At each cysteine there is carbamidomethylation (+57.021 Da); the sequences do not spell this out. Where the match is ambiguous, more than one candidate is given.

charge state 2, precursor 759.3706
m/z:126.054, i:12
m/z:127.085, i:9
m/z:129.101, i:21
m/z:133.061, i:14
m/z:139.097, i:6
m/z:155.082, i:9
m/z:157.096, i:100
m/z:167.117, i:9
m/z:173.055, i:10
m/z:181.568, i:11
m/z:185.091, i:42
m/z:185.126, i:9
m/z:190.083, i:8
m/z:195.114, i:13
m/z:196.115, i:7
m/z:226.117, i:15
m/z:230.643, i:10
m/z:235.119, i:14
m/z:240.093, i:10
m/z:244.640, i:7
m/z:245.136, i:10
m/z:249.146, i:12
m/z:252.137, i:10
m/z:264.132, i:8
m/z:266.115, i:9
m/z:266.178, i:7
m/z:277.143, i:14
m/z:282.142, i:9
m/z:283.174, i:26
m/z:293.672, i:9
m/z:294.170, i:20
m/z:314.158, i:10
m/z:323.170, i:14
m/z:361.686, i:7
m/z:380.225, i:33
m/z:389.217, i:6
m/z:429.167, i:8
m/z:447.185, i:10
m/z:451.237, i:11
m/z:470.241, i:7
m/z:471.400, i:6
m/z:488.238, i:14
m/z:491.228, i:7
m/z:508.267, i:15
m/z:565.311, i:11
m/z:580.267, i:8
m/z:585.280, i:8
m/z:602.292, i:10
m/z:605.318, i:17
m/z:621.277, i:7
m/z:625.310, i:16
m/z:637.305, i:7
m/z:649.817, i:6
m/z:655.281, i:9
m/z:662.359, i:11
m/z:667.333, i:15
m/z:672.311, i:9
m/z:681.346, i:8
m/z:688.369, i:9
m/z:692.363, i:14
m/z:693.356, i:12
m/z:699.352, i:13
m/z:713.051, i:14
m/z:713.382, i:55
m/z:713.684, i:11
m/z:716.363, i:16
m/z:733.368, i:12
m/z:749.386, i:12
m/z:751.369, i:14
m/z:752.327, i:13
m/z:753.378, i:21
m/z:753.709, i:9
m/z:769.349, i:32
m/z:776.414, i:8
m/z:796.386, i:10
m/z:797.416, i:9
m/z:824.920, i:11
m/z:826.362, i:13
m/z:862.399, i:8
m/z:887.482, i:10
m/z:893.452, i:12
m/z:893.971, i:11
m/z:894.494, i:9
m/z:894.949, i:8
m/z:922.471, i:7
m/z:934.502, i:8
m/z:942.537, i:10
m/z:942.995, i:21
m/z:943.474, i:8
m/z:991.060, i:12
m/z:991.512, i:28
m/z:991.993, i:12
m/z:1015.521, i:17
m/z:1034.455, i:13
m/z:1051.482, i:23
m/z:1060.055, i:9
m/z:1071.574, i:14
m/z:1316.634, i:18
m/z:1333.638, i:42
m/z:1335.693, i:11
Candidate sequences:
#1 SPPGKPQGPPQQEGN, firm, 99%
Modifications: none; Calculated mass: 1516.7270 Da; Mass error: -0.2 ppm; Share of listed intensity explained: 36%; Observed mass: 1516.727 Da; Order not fixed by the main ion series: S1-P2, G4-K5, P6-Q7, P9-Q11, Q12-E13
Fragment matches:
y1 133.061
y2 190.083
y4 447.185
y7 769.349
y8 826.362
y10 1051.482
y13 1333.638
y13^2+ 667.333
b2 185.091
b3 282.142
b7 692.363
b8 749.386
b11 1071.574
b14^2+ 693.356
y2-NH3 173.055
y4-H2O 429.167
y6-NH3 655.281
y7-NH3 752.327
y10-NH3 1034.455
y13-NH3 1316.634
b3-H2O 264.132
a2 157.096
internal PGK 283.174
internal PPQ 323.170
internal PGKPQG 565.311
Likely co-fragmented peptide: GHHRHPPPPPFQN (2+, m/z 759.38): y5 602.292, b5 625.310, y6 699.352, y8 893.452

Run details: Taxon: Homo sapiens. Recorded for this sample: material: tear fluid; extract: endogenous peptides (10 kDa filtrate). Enzyme field: none; sample not digested. Fragmentation was carried out by HCD, with Orbitrap Eclipse as the instrument.